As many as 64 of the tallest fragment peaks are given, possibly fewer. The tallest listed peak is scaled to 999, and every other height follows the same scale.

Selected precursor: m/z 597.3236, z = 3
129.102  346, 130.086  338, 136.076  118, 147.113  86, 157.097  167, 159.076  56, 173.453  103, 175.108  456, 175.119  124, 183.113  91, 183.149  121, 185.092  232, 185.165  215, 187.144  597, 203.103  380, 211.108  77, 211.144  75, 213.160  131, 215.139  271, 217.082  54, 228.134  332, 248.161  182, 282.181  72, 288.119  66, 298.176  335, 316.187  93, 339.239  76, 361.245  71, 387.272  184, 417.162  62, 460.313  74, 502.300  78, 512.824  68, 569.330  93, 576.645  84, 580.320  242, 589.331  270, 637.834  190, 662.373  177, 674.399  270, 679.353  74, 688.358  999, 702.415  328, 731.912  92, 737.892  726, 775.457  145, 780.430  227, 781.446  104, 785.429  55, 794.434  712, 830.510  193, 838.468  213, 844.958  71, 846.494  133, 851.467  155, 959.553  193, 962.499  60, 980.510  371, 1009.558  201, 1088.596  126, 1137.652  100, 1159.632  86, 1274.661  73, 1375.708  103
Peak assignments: y1 +R (175.119); y3 +VL (387.272); y4 +D (502.300); y5 +S (589.331); y6 +L (702.415); y7 +K (830.510); y8 +E (959.553); y9 +E (1088.596); y10 +A (1159.632); y10^2 (580.320); y11 +D (1274.661); y11^2 (637.834); y12 +T (1375.708); y12^2 (688.358); y13^2 +V (737.892); y14^2 +L (794.434); y15^2 +T (844.958); b2 +TT (203.103); b3 +L (316.187); y12-18^2 (679.353); y14-18^2 (785.429); b2-18 (185.092); b3-18 (298.176); a2 (175.108); internal LV-28 (185.165); internal TL-28 (187.144); internal LV (213.160); internal TL (215.139); internal TD (217.082); internal TDA (288.119); internal TDAE (417.162)
Sequence: TTLVTDAEEKLSDVLR
Assignment confidence: high, 99%
Mods: none; Molecular formula: C76H132N20O29; Theoretical neutral mass: 1788.9469 Da; Precursor error: +1.2 ppm; Matched intensity: 61%; Neutral mass: 1788.949 Da; Order taken from the database: V14-L15

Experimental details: Species listed for the study: Sulfurospirillum multivorans and Sulfurospirillum cavolei NBRC 109482. Enzyme used for proteolysis: trypsin. The instrument in this experiment was Orbitrap Fusion; ions were fragmented by HCD.